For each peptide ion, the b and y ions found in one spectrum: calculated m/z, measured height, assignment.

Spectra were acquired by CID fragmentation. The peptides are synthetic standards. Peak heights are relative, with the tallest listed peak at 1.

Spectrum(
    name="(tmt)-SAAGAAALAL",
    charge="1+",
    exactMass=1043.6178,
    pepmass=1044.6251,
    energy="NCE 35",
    mz=[317.202, 388.239, 459.276, 516.298, 586.356, 587.335, 657.393, 658.372, 728.430, 729.409, 842.493, 913.530],
    intensity=[0.02, 0.05, 0.07, 0.10, 0.01, 0.23, 0.01, 0.40, 0.02, 0.76, 1.00, 0.88],
    assignment=["b1", "b2", "b3", "b4", "y7", "b5", "y8", "b6", "y9", "b7", "b8", "b9"]
)

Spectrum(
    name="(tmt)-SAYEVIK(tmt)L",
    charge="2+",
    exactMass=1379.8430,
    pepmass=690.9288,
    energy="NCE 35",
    mz=[317.202, 388.239, 489.360, 551.303, 602.444, 625.381, 680.345, 701.512, 779.414, 830.555, 892.498, 993.618, 1064.655],
    intensity=[0.11, 0.15, 0.32, 0.15, 0.24, 1.00, 0.30, 0.23, 0.30, 0.19, 0.23, 0.18, 0.16],
    assignment=["b1", "b2", "y2", "b3", "y3", "b7(2+)", "b4", "y4", "b5", "y5", "b6", "y6", "y7"]
)

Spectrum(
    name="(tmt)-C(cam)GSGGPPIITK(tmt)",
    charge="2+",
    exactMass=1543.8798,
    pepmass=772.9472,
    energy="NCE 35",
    mz=[376.276, 390.201, 447.222, 449.302, 477.323, 506.324, 534.254, 578.350, 590.407, 591.276, 648.297, 703.492, 745.350, 800.544, 842.403, 897.597, 954.619, 955.487, 1011.640, 1068.571, 1098.672, 1155.693, 1169.619],
    intensity=[1.00, 0.13, 0.09, 0.03, 0.43, 0.08, 0.15, 0.10, 0.35, 0.28, 0.48, 0.05, 0.17, 0.15, 0.03, 0.39, 0.18, 0.40, 0.17, 0.29, 0.07, 0.18, 0.21],
    assignment=["y1", "b1", "b2", "y6(2+)", "y2", "y8(2+)", "b3", "y10(2+)", "y3", "b4", "b5", "y4", "b6", "y5", "b7", "y6", "y7", "b8", "y8", "b9", "y9", "y10", "b10"]
)

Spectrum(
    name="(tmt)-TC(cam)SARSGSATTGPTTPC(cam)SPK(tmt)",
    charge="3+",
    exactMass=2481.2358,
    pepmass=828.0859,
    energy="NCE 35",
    mz=[331.218, 360.699, 376.276, 403.213, 409.226, 446.729, 459.749, 473.328, 491.249, 518.756, 554.274, 558.800, 560.361, 578.281, 587.310, 604.798, 637.834, 649.318, 655.322, 683.833, 688.358, 720.391, 723.877, 732.359, 767.393, 782.883, 795.903, 805.419, 817.444, 833.407, 881.933, 917.470, 918.492, 949.472, 952.989, 961.949, 996.505, 1005.465, 1019.539, 1036.504, 1076.520, 1107.541, 1116.592, 1173.614, 1208.589, 1274.661, 1309.637, 1366.658, 1375.709, 1564.759, 1665.806],
    intensity=[0.03, 0.01, 0.12, 0.03, 0.12, 0.02, 0.04, 0.50, 0.03, 0.04, 0.02, 0.06, 0.28, 0.02, 0.04, 0.09, 0.05, 0.04, 0.14, 0.32, 0.03, 0.15, 0.04, 0.14, 0.02, 0.56, 0.23, 0.03, 1.00, 0.07, 0.02, 0.02, 0.13, 0.01, 0.06, 0.15, 0.11, 0.22, 0.08, 0.02, 0.16, 0.02, 0.12, 0.08, 0.04, 0.06, 0.05, 0.11, 0.01, 0.03, 0.08],
    assignment=["b1", "y4(2+)", "y1", "b5(2+)", "y5(2+)", "b6(2+)", "y6(2+)", "y2", "b2", "b8(2+)", "b9(2+)", "y8(2+)", "y3", "b3", "y9(2+)", "b10(2+)", "y10(2+)", "b4", "b11(2+)", "b12(2+)", "y11(2+)", "y4", "y12(2+)", "b13(2+)", "y13(2+)", "b14(2+)", "y14(2+)", "b5", "y5", "b15(2+)", "b16(2+)", "y16(2+)", "y6", "b7", "y17(2+)", "b17(2+)", "y18(2+)", "b18(2+)", "y7", "b8", "y19(2+)", "b9", "y8", "y9", "b10", "y10", "b11", "b12", "y11", "b14", "b15"]
)

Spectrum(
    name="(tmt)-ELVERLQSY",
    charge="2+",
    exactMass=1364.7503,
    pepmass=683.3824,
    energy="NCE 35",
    mz=[269.113, 359.213, 397.172, 428.758, 447.738, 472.297, 485.300, 510.256, 549.329, 571.365, 592.845, 666.357, 700.408, 795.400, 856.509, 894.468, 969.593, 1007.552, 1097.652],
    intensity=[0.17, 0.57, 0.07, 0.50, 0.07, 0.50, 0.17, 0.03, 0.87, 1.00, 0.83, 0.57, 0.57, 0.37, 0.10, 0.43, 0.10, 0.77, 0.07],
    assignment=["y2", "b1", "y3", "b5(2+)", "y7(2+)", "b2", "b6(2+)", "y4", "b7(2+)", "b3", "b8(2+)", "y5", "b4", "y6", "b5", "y7", "b6", "y8", "b7"]
)

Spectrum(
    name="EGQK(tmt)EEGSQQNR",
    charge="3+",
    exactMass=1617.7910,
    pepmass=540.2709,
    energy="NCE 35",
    mz=[175.119, 273.143, 289.162, 315.130, 316.659, 336.698, 345.170, 401.219, 409.691, 417.220, 465.740, 474.212, 494.251, 545.279, 601.796, 632.311, 652.841, 665.825, 672.388, 689.333, 716.871, 722.847, 745.381, 801.430, 818.375, 930.473, 947.418],
    intensity=[0.02, 0.05, 0.12, 0.03, 0.06, 0.09, 0.11, 0.13, 0.06, 0.35, 0.35, 0.04, 0.08, 0.08, 0.06, 0.19, 0.27, 0.02, 0.11, 1.00, 0.02, 0.02, 0.01, 0.10, 0.39, 0.02, 0.09],
    assignment=["y1", "y4(2+)", "y2", "b3", "y5(2+)", "b4(2+)", "y6(2+)", "b5(2+)", "y7(2+)", "y3", "b6(2+)", "y8(2+)", "b7(2+)", "y4", "b9(2+)", "y5", "y9(2+)", "b10(2+)", "b4", "y6", "y10(2+)", "b11(2+)", "y11(2+)", "b5", "y7", "b6", "y8"]
)

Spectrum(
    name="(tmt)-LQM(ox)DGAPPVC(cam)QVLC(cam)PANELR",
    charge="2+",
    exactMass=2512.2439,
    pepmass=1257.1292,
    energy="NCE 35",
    mz=[471.313, 699.378, 733.375, 790.397, 826.916, 859.409, 861.434, 862.435, 972.493, 1071.562, 1154.608, 1199.620, 1359.651, 1541.765, 1555.772, 1652.825, 1654.849, 1723.862, 1780.883, 1814.880, 1895.910],
    intensity=[0.08, 0.29, 0.29, 0.08, 0.17, 0.17, 0.33, 0.08, 0.17, 0.08, 0.04, 0.08, 0.12, 0.04, 0.08, 1.00, 0.21, 0.04, 0.71, 0.08, 0.04],
    assignment=["b2", "y6", "b4", "b5", "y14(2+)", "y7", "b6", "y15(2+)", "y8", "y9", "b9", "y10", "y11", "b12", "y13", "y14", "b13", "y15", "y16", "b14", "y17"]
)

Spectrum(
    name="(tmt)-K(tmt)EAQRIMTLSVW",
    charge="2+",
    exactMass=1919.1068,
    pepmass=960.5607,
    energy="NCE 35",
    mz=[587.428, 592.879, 605.329, 658.400, 667.350, 708.924, 716.471, 736.370, 765.466, 787.508, 808.982, 849.454, 858.516, 915.566, 1005.555, 1071.667, 1133.614, 1184.752, 1204.651, 1315.792, 1333.693, 1416.840, 1529.924, 1616.956, 1716.024],
    intensity=[0.13, 0.05, 0.01, 0.11, 0.03, 0.19, 0.19, 0.02, 0.45, 0.13, 1.00, 0.59, 0.45, 0.08, 0.05, 0.04, 0.04, 0.04, 0.18, 0.08, 0.11, 0.03, 0.04, 0.03, 0.01],
    assignment=["b1", "b6(2+)", "y5", "b7(2+)", "y11(2+)", "b8(2+)", "b2", "y6", "b9(2+)", "b3", "b10(2+)", "y7", "b11(2+)", "b4", "y8", "b5", "y9", "b6", "y10", "b7", "y11", "b8", "b9", "b10", "b11"]
)